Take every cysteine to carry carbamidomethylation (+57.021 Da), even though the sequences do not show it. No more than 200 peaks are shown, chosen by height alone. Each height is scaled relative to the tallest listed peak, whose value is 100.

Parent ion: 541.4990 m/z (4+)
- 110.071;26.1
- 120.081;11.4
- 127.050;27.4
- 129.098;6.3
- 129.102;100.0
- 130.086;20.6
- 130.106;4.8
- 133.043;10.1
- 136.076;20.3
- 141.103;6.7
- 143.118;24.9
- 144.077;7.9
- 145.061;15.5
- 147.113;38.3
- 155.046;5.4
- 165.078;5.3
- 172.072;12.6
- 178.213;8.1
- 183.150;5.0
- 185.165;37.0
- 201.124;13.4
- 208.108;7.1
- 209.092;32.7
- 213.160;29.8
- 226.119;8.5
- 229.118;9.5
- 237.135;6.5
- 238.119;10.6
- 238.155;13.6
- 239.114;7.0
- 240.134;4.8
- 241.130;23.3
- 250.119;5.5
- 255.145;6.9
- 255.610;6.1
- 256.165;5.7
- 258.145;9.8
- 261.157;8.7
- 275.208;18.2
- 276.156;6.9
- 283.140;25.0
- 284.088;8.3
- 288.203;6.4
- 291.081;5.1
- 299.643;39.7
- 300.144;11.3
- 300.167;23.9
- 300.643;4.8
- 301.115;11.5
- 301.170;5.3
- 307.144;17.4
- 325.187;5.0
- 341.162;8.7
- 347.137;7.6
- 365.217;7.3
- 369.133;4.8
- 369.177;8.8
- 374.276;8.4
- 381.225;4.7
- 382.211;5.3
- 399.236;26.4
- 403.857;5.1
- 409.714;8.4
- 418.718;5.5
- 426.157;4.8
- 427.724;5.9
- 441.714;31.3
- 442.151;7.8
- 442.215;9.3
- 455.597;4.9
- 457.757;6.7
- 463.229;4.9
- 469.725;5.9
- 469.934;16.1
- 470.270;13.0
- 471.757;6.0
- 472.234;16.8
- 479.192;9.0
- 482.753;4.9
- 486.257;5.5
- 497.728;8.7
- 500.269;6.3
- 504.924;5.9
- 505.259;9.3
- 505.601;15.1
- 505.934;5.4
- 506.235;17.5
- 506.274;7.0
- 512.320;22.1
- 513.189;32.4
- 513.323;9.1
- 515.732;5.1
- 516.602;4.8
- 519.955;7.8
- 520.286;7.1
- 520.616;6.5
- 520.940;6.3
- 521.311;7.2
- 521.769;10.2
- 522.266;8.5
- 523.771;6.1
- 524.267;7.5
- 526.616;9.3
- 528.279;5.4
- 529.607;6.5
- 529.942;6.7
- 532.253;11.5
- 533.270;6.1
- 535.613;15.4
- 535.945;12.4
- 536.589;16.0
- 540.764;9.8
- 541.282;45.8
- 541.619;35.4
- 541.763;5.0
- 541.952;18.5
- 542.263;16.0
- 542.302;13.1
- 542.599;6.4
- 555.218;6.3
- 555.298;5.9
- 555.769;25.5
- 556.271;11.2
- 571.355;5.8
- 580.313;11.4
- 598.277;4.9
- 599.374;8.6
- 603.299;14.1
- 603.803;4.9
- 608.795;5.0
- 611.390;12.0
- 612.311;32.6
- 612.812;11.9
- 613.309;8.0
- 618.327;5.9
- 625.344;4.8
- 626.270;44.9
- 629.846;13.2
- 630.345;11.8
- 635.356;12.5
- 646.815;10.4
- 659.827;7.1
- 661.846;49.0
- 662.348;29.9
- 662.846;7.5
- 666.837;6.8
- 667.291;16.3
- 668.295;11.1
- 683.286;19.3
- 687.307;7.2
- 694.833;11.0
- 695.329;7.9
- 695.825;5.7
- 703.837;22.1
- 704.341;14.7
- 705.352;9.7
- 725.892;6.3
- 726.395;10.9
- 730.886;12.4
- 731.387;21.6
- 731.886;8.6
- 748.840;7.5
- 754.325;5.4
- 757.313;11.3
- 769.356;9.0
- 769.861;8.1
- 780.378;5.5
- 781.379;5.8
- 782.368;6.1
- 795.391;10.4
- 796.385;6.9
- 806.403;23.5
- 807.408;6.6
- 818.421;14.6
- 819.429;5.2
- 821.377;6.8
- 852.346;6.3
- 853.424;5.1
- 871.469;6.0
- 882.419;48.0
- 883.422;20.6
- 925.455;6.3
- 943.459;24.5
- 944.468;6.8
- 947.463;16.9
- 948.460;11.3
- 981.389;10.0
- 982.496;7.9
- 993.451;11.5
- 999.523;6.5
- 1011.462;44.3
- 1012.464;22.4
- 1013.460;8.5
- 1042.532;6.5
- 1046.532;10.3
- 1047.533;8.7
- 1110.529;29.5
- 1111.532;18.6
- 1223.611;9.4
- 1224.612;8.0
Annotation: y1 +K at 147.113 | y2 +N at 261.157 | y5 +NDK at 618.327 | y7 +TS at 806.403 | y8 +H at 943.459 | y8 2+ at 472.234 | y9 +V at 1042.532 | y9 2+ at 521.769 | y10 2+ +Y at 603.299 | y11 2+ +S at 646.815 | y12 2+ +N at 703.837 | y13 2+ +M at 769.356 | b2 +SG at 145.061 | b4 +CH at 442.151 | b5 +A at 513.189 | b6 +I at 626.270 | b7 +M at 757.313 | y1-H2O at 129.102 | y1-NH3 at 130.086 | y8-H2O at 925.455 | y8-H2O 2+ at 463.229 | y12-H2O 2+ at 694.833 | b2-H2O at 127.050 | a6 at 598.277 | internal-CHA at 369.133 | internal-GCHA at 426.157 | Imm-H at 110.071 | Imm-C(cam) at 133.043 | Imm-Y at 136.076 | y1-H2O isotope at 130.106 | y9 2+ isotope at 522.266 | y10 2+ isotope at 603.803 | y12-H2O 2+ isotope at 695.329 | y12-H2O 2+ 2nd isotope at 695.825 | y12 2+ isotope at 704.341 | y13 2+ isotope at 769.861 | y7 isotope at 807.408 | y8 isotope at 944.468
Proposed peptide: SGCHAIMNSYVHTSNDKNK
Conf.: 99%
Modified residues: only the fixed ones
Calculated monoisotopic mass: 2161.9633 Da
Precursor error: +1.6 ppm
Explained intensity: 24%
Backbone bonds with an ion: 13 of 18
Observed mass: 2161.967 Da

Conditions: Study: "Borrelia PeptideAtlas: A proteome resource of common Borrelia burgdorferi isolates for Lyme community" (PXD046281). Sample source (organism): Borreliella burgdorferi. Recorded for this sample: run type: fraction series; strain: B31-5A4; extract: total proteome, high pH reversed-phase fractionation; fraction: fraction 10.